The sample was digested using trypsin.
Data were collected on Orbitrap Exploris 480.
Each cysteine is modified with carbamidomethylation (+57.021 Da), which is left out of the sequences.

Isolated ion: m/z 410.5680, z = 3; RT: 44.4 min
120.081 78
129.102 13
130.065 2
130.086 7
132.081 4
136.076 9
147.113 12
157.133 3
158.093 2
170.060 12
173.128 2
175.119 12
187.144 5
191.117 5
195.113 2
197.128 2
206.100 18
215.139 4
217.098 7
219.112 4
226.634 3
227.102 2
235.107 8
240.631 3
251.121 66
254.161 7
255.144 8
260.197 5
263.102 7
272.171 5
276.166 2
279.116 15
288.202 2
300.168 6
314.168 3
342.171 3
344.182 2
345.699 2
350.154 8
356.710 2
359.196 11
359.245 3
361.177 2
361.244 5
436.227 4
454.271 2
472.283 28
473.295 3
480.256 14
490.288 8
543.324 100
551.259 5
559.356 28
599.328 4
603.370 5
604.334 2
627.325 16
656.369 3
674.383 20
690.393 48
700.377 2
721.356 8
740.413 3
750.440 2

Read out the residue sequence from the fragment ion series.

The precursor ion (m/z 410.5680, charge 3+) has a neutral mass of 1228.682 Da.

y ladder, read from the C-terminal end, beginning with water plus a proton (19.018):
y1 147.113: +128.095 = K
y2 260.197: +113.084 = L/I
y3 361.244: +101.047 = T
y4 490.288: +129.044 = E
y5 603.370: +113.082 = L/I
y6 750.440: +147.070 = F
Last y ion to whole peptide (MH+): 479.25 = unidentified residues

b-ion series, N-terminus onward, starting at 1.007 (a proton):
b2 254.161: +253.154 = possibly P + R
b4 480.256: +226.095 = possibly E + P
b5 627.325: +147.069 = F
b6 740.413: +113.088 = L/I

That gives <253.154><226.095>FLETLK; these steps do not settle the rest. Each L may be isoleucine.

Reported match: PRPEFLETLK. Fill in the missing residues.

The gap of 253.154 is PR, calculated 253.154.
The gap of 226.095 is PE, calculated 226.095.
Its calculated mass is 1228.682 Da, and the precursor gives 1228.682.

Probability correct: 0.99
Fragment assignments:
immonium F	120.081
y1-H2O	129.102
y1-NH3	130.086
y1	147.113
b4 2+	240.631
b2	254.161
y2	260.197
b5 2+	314.168
int. LET	344.182
y3	361.244
b4	480.256
y4	490.288
a5	599.328
y5	603.370
b5	627.325
b6	740.413
y6	750.440